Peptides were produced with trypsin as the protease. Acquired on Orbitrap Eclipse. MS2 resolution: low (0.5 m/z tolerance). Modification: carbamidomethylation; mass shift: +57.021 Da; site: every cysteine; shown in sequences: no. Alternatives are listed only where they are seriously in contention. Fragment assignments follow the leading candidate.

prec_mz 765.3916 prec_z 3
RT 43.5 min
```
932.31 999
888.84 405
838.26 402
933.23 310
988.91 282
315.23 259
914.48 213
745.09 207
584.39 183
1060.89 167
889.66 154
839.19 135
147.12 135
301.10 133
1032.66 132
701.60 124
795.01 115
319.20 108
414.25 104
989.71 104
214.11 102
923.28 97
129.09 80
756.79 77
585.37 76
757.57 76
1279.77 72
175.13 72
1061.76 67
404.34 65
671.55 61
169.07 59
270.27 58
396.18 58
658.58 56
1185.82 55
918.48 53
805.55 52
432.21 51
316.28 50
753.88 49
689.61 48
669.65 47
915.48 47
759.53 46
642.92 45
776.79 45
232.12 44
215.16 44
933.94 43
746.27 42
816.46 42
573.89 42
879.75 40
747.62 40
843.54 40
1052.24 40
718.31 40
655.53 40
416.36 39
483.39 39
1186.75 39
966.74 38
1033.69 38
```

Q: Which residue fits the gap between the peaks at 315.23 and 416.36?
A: Gap: 101.13 | Match: threonine (T) | Residue mass: 101.05

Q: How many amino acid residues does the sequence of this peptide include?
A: It has 24 residues.

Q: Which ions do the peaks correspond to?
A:
147.12 y1
315.23 y3
416.36 y4
584.39 y6
655.53 y7
843.54 y9
914.48 y10
671.55 y14(2+)
745.09 y15(2+)
838.26 y17(2+)
888.84 y18(2+)
932.31 y19(2+)
988.91 y20(2+)
1060.89 y22(2+)
175.13 b2
232.12 b3
319.20 b4
432.21 b5
129.09 y1-H2O
214.11 b3-H2O
301.10 b4-H2O
414.25 b5-H2O
585.37 y6+i
915.48 y10+i

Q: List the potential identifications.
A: SSGSLSTSVFRPSSASTAPATPAK (very high)

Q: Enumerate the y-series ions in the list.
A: y1, y3, y4, y6, y7, y9, y10, y14, y15, y17, y18, y19, y20 and y22.

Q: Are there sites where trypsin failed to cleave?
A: Zero missed sites.